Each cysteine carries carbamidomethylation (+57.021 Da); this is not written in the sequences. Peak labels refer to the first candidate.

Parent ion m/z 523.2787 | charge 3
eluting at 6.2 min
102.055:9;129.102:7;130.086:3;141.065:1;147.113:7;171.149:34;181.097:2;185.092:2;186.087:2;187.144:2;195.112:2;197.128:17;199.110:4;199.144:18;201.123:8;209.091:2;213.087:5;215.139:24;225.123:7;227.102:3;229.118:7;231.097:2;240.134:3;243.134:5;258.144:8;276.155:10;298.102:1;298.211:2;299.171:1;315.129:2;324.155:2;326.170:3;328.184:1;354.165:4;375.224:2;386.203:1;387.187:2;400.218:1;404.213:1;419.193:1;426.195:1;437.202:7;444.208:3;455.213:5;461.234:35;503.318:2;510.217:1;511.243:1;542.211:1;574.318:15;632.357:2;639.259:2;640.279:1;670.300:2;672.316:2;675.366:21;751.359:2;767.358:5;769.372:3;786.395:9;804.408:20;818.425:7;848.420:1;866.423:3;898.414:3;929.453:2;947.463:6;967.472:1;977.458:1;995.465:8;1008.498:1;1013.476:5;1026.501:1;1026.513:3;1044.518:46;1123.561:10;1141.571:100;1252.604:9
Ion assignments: 147.113 (y1), 276.155 (y2), 375.224 (y3), 503.318 (y4), 632.357 (y5), 818.425 (y7), 947.463 (y8), 1044.518 (y9), 1141.571 (y10), 199.144 (b2), 298.211 (b3), 129.102 (y1-H2O), 130.086 (y1-NH3), 258.144 (y2-H2O), 929.453 (y8-H2O), 1026.513 (y9-H2O), 1123.561 (y10-H2O), 1252.604 (y11-H2O), 171.149 (a2), 195.112 (int(PP)), 201.123 (int(VE-CO)), 209.091 (int(EP-H2O)), 227.102 (int(EP)), 229.118 (int(VE)), 324.155 (int(EPP)), 326.170 (int(VEP)), 328.184 (int(VVE)), 387.187 (int(EEK)), 444.208 (int(GEEK)), 510.217 (int(PPEGE)), 542.211 (int(PEGEE)), 639.259 (int(PPEGEE)), 670.300 (int(PEGEEK)), 102.055 (Imm-E)
First choice: VVVEPPEGEEKVEK (0.99)
Mods: none
Theoretical neutral mass: 1566.8141 Da
Precursor mass error: +0.1 ppm
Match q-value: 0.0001
Observed mass: 1566.814 Da

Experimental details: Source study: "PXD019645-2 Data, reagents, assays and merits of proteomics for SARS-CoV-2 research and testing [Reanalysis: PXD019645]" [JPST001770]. The study provides deep-scale proteomes of cell lines used in SARS-CoV-2 research (Calu-3, Caco-2, ACE2-transfected A549 and Vero E6) and follows proteome changes in Vero E6 cells on viral infection. It also builds spectral libraries for DIA and PRM assays of SARS-CoV-2 proteins. The digestion used trypsin. Measured on Orbitrap Fusion Lumos.